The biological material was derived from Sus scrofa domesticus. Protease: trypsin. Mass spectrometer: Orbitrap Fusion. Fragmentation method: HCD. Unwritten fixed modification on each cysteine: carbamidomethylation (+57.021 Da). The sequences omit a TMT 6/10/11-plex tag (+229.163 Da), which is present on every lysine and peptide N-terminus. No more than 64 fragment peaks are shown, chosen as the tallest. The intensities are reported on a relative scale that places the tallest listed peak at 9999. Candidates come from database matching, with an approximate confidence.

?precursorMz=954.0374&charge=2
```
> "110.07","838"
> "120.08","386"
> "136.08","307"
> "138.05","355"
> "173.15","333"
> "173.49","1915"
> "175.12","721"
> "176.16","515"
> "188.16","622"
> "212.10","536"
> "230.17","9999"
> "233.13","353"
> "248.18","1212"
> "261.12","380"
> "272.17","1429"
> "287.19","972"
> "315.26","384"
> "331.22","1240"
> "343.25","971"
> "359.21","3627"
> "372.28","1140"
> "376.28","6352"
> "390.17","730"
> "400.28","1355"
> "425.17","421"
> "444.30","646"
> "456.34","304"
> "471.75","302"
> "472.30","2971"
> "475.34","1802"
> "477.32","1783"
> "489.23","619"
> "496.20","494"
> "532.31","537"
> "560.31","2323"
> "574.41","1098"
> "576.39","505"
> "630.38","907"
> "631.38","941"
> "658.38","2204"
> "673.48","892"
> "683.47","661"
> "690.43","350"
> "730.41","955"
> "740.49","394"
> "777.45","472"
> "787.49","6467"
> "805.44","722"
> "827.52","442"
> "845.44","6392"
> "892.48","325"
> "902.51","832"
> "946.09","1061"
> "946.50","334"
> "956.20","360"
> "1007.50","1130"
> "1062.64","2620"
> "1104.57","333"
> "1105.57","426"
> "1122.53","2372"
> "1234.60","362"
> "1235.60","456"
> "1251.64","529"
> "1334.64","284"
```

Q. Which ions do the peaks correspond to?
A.
imm. Y 136.08
intact tag 230.17
b(1) 287.19
a(2) 372.28
y(1) 376.28
internal-PYE 390.17
b(2) 400.28
y(2) 475.34
internal-PYEV 489.23
a(3) 532.31
b(3) 560.31
y(3) 574.41
y(4) 673.48
b(5) 730.41
b(6) 845.44
y(7) 1062.64
b(9) 1234.60
b(9) M+1 1235.60

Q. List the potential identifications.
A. GICVADPYEVVVK (99%)
Apparently also in the isolation window: ELWFSDDPNVTK (2+), giving b(2) 472.30, y(2) 477.32, y(3) 576.39, b(3) 658.38, y(4) 690.43, y(5) 787.49, b(4) 805.44, b(5) 892.48, y(6) 902.51, b(6) 1007.50, y(8) 1104.57, b(7) 1122.53, y(9) 1251.64